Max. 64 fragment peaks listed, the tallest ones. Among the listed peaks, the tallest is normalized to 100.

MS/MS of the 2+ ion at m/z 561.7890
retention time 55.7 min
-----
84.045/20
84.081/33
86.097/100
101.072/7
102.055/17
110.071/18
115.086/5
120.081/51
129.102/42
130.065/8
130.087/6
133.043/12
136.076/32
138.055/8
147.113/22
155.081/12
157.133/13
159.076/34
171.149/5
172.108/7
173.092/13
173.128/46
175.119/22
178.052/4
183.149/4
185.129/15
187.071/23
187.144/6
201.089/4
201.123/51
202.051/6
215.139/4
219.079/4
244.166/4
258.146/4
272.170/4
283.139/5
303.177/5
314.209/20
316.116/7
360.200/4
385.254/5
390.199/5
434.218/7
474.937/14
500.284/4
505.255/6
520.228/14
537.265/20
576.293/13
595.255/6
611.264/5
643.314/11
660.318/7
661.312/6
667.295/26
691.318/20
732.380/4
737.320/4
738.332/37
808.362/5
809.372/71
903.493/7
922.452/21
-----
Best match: SLIAAFC(+57.02)GQR - 99%
PTMs: carbamidomethylation on C7; Molecular formula: C48H79N15O14S; Precursor error: -1.5 ppm; Share of listed intensity explained: 52%; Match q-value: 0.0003; Order taken from the database: S1-L2
Fragment annotation:
175.119 → y1 +R
303.177 → y2 +Q
360.200 → y3 +G
520.228 → y4 +C(+57.02)
667.295 → y5 +F
738.332 → y6 +A
809.372 → y7 +A
922.452 → y8 +I
201.123 → b2 +SL
314.209 → b3 +I
173.128 → a2
157.133 → internal IA-CO
185.129 → internal IA
84.045 → imm Q-NH3
86.097 → imm L/I
101.072 → imm Q
120.081 → imm F
133.043 → imm C(cam)

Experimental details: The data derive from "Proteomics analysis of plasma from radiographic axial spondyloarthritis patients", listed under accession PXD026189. Derived from Homo sapiens. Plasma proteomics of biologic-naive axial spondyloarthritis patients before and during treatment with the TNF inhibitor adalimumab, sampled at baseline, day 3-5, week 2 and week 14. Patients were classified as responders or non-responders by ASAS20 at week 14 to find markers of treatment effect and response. Recorded for this sample: material: depleted plasma; time: baseline; treatment: none (pre-treatment); clinical group: axial spondyloarthritis, responder. The enzyme used for digestion was trypsin. Instrument of acquisition: Q Exactive HF.